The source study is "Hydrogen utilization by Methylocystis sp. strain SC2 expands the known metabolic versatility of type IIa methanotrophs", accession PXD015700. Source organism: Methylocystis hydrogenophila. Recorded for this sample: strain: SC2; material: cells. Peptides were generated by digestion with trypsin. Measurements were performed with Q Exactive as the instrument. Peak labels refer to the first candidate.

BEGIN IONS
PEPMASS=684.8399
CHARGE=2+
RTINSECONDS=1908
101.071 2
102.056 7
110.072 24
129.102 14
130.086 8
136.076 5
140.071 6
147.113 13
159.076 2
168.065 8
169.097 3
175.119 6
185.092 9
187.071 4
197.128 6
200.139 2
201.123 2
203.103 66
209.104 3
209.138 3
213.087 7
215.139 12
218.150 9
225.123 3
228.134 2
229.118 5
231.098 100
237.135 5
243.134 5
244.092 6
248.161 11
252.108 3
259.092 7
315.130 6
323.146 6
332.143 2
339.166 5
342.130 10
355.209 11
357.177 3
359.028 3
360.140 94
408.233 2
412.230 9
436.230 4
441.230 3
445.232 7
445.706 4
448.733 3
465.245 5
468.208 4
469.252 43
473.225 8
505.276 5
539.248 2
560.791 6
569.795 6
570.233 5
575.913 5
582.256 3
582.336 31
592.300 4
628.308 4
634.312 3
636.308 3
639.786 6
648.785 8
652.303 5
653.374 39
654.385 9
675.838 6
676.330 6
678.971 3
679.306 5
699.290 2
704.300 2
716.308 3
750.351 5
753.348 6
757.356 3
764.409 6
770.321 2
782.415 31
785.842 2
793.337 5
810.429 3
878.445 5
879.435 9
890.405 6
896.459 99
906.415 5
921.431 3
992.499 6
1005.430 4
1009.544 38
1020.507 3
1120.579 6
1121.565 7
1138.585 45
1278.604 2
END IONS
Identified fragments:
y1 147.11
y2 218.15
y3 355.21
y4 412.23
y5 469.25
y6 582.34
y7 653.37
y8 782.42
y9 896.46
y9++ 448.73
y10 1009.54
y10++ 505.28
y11 1138.59
y11++ 569.80
y12++ 634.31
b2 231.10
b3 360.14
b4 473.23
b6 716.31
y1-H2O 129.10
y1-NH3 130.09
y2-H2O 200.14
y2-NH3 201.12
y8-H2O 764.41
y9-H2O 878.45
y9-NH3 879.44
y11-H2O 1120.58
y11-NH3 1121.57
y11-H2O++ 560.79
b2-H2O 213.09
b3-H2O 342.13
b6-NH3 699.29
b7-NH3 770.32
a2 203.10
a3 332.14
a4 445.23
precursor-H2O++ 675.84
precursor-NH3++ 676.33
internal HA 209.10
internal EI-CO 215.14
internal EI-H2O 225.12
internal IN 228.13
internal EI 243.13
internal NE 244.09
internal GGH 252.11
internal EE 259.09
internal NEA 315.13
internal GGHA 323.15
internal EIN-H2O 339.17
internal EIN 357.18
immonium E 102.06
immonium H 110.07
ID: TEEINEALGGHAK [0.99]
Molecular formula: C57H93N17O22
Precursor mass error: -2.1 ppm
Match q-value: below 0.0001
Neutral mass: 1367.665 Da
Order taken from the database: none